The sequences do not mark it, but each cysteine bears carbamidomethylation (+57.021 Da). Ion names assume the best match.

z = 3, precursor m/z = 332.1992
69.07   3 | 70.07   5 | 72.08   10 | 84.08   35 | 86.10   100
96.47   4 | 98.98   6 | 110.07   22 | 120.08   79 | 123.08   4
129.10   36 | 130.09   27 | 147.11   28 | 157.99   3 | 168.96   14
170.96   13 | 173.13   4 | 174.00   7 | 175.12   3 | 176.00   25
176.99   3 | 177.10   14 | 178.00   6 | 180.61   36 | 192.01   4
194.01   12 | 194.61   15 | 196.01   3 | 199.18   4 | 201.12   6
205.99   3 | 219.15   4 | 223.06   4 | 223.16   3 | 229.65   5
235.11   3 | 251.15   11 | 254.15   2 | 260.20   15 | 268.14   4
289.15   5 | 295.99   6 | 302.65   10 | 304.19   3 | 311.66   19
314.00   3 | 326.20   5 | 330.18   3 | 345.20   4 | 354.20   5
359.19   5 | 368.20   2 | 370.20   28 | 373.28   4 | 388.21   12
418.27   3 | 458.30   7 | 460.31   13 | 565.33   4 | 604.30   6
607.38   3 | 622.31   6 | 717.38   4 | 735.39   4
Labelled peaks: 147.11: y1 | 260.20: y2 | 373.28: y3 | 460.31: y4 | 607.38: y5 | 304.19: y5^2 | 251.15: b2 | 388.21: b3 | 194.61: b3^2 | 268.14: b4^2 | 622.31: b5 | 311.66: b5^2 | 735.39: b6 | 368.20: b6^2 | 129.10: y1-H2O | 130.09: y1-NH3 | 370.20: b3-H2O | 604.30: b5-H2O | 302.65: b5-H2O^2 | 717.38: b6-H2O | 359.19: b6-H2O^2 | 223.16: a2 | 326.20: prec-H2O^3 | 173.13: internal SI-CO | 201.12: internal SI | 235.11: internal FS | 84.08: imm. K-NH3 | 86.10: imm. L/I | 110.07: imm. H | 120.08: imm. F
Plausible peptides:
* HLHFSIIK 99%
Calculated monoisotopic mass: 993.5760 Da
Precursor mass error: -0.2 ppm
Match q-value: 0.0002
Observed mass: 993.576 Da
Residues whose order the peaks leave open: H1-L2

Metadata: Organisms in this study: Caenorhabditis briggsae and Pristionchus pacificus. Digestion was done with trypsin. Instrument: Q Exactive Plus; fragmentation: HCD.